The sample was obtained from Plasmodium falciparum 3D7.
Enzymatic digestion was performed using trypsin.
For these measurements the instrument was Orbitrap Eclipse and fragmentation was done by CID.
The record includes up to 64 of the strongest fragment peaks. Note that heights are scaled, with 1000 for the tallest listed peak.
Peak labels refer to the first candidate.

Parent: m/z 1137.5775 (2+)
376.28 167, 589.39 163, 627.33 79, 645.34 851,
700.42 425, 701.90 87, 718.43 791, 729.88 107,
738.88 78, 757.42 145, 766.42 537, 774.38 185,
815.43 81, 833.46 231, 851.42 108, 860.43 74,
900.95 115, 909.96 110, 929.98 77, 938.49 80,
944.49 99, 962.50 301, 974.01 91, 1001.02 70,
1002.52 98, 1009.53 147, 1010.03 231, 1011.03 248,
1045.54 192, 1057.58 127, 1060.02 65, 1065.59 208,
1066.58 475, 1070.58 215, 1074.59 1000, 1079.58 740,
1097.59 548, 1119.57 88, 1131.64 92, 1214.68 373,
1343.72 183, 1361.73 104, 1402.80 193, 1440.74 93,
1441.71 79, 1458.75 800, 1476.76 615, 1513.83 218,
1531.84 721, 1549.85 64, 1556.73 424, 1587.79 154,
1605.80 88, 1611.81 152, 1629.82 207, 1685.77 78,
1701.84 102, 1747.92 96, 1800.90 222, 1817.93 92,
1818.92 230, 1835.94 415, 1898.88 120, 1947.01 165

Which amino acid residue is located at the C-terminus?
Residue: lysine (K).

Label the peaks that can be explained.
376.28	y1
589.39	y3
627.33	b4-H2O
645.34	b4
700.42	y4-H2O
701.90	y8-H3PO4++
718.43	y4
729.88	b9-H3PO4++
766.42	y9-H3PO4++
774.38	b5
833.46	y5
851.42	b11-H3PO4++
900.95	b12-H3PO4++
938.49	y12-H3PO4++
944.49	y6-H2O
962.50	y6
1045.54	y7-H3PO4
1131.64	b6
1214.68	b7-H3PO4
1343.72	b8-H3PO4
1402.80	y8-H3PO4
1441.71	b8
1458.75	b9-H3PO4
1531.84	y9-H3PO4
1556.73	b9
1587.79	b10-H3PO4
1611.81	y9-H2O
1629.82	y9
1685.77	b10
1701.84	b11-H3PO4
1747.92	y11-H3PO4
1800.90	b12-H3PO4
1898.88	b12

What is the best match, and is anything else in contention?
1. (+229.16)-AQTDEK(+229.16)T(+79.97)EDENVK(+229.16) | very strong, 99%